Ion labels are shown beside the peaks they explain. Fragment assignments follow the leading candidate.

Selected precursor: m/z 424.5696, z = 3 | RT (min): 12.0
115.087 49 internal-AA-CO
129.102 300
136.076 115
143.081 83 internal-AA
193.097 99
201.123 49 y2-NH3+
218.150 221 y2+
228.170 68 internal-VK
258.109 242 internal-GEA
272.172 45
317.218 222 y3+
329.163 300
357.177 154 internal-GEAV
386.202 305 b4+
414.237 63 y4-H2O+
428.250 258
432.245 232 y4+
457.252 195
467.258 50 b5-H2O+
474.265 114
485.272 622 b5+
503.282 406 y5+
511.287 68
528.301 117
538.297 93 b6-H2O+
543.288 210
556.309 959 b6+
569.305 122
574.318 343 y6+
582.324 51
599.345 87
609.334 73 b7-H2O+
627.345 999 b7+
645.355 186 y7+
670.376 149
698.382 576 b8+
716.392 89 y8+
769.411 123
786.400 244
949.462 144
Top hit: KGEAVAAAAADVKA (99%)
Mods: none
Bond coverage: 9 of 13
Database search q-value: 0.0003
Precursor neutral mass: 1270.687 Da
Stretches of unproven order: K1-A4, K13-A14

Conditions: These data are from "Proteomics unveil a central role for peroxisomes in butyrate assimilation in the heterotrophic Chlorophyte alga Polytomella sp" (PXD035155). Biological source: Polytomella sp. SAG 198.80. Experimental condition: strain: SAG 198.80; material: cells; medium: HBP medium with butyrate (1 gC/L); time: exponential growth phase. Digestion protease: trypsin. Data acquired on Q Exactive HF.